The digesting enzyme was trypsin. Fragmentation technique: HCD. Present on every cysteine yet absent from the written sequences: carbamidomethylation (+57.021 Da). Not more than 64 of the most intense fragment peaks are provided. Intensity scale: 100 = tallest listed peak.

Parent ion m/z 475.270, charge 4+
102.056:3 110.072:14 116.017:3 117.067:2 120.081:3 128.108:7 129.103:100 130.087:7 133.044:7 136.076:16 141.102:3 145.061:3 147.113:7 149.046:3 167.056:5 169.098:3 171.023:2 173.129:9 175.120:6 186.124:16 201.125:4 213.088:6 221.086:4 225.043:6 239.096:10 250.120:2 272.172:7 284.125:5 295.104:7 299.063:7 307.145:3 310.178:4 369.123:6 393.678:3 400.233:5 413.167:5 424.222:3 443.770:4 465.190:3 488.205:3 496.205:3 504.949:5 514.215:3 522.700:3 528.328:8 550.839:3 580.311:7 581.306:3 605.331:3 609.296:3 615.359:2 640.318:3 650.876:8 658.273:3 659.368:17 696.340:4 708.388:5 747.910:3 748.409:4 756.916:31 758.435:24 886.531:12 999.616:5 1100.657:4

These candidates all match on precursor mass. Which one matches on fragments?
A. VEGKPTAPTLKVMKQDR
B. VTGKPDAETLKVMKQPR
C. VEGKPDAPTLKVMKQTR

Answer: B

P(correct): 0.99
Fragment assignments: 175.120 y1, 272.172 y2, 400.233 y3, 528.328 y4, 659.368 y5, 758.435 y6, 886.531 y7, 443.770 y7++, 999.616 y8, 1100.657 y9, 550.839 y9++, 615.359 y10++, 650.876 y11++, 708.388 y12++, 756.916 y13++, 504.949 y13+++, 201.125 b2, 747.910 y13-H2O++, 748.409 y13-NH3++, 580.311 b6-H2O, 173.129 a2, 284.125 PDA internal, 413.167 PDAE internal, 514.215 PDAET internal, 102.056 immonium E